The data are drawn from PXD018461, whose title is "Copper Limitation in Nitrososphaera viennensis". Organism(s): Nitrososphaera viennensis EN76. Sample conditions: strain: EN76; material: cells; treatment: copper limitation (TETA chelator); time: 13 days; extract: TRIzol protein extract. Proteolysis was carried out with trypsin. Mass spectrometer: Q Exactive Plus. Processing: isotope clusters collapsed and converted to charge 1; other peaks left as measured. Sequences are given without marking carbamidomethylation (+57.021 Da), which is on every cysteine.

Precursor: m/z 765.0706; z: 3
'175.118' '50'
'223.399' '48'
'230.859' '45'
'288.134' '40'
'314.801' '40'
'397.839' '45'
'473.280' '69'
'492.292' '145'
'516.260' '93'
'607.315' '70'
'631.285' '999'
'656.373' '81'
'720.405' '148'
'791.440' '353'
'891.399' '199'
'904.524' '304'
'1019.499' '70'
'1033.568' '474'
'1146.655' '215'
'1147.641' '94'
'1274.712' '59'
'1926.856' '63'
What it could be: {"RFPDDPYKQIELAIDAVFR": 0.99}
Modifications: none
Calculated mass: 2292.1903 Da
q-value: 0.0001
Protein: pyruvate, phosphate dikinase (ppdK, A0A060HQ59)
Observed mass: 2292.190 Da
Labelled peaks: y1 (175.118), y4 (492.292), b4 (516.260), y5 (607.315), b5 (631.285), y6 (720.405), y7 (791.440), b7 (891.399), y8 (904.524), b8 (1019.499), y9 (1033.568), y10 (1146.655), y11 (1274.712)